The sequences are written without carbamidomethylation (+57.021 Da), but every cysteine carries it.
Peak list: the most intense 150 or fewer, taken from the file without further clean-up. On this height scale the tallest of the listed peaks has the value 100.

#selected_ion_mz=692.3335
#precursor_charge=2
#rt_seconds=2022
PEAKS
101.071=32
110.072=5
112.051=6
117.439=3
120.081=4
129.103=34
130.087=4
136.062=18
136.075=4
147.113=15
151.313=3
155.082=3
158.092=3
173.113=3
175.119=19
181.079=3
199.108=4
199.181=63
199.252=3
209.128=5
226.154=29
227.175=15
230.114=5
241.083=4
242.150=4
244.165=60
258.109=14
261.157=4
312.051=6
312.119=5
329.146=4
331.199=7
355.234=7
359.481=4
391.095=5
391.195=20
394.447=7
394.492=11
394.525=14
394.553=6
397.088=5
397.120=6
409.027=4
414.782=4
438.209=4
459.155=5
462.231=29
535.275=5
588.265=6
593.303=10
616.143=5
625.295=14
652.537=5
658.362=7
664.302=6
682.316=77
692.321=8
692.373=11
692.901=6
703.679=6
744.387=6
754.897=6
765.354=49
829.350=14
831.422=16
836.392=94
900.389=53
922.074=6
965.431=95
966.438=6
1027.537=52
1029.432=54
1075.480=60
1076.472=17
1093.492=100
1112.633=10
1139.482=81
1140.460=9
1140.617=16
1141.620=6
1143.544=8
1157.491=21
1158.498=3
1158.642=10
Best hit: LIQEAM(+15.99)GYASER (confidence 99%)
PTMs: oxidation on M6; Molecular formula: C58H94N16O21S; Theoretical neutral mass: 1382.6500 Da; Cleavages seen: 9 of 11; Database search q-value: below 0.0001; Protein match: Protein HflK (hflK, A0AAE6ITY0)
What each peak is: y1 = 175.119 | y3 = 391.195 | y4 = 462.231 | y5 = 625.295 | y6 = 682.316 | y7 = 829.350 | y8 = 900.389 | y9 = 1029.432 | y10 = 1157.491 | b2 = 227.175 | b3 = 355.234 | y1-NH3 = 158.092 | y6-H2O = 664.302 | y7-CH4SO = 765.354 | y8-CH4SO = 836.392 | y9-CH4SO = 965.431 | y10-CH4SO = 1093.492 | y10-H2O = 1139.482 | y10-NH3 = 1140.460 | a2 = 199.181 | internal QEA = 329.146 | immonium Q = 101.071 | immonium Y = 136.075 | y9-CH4SO 13C = 966.438 | y10 13C = 1158.498
Probable second peptide in the scan: KPTILSESNGIPK, charge 2, m/z 692.40; its peaks: y1 = 147.113 | b2 = 226.154 | y2 = 244.165 | y7 = 744.387 | y8 = 831.422 | b10 = 1027.537 | y11 = 1158.642

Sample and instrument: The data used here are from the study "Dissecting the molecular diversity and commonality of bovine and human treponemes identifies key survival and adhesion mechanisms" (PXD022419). Experimental condition: organism: Treponema phagedenis; material: cell pellet. Protein cleavage by trypsin. Tandem mass spectra were obtained on Q Exactive.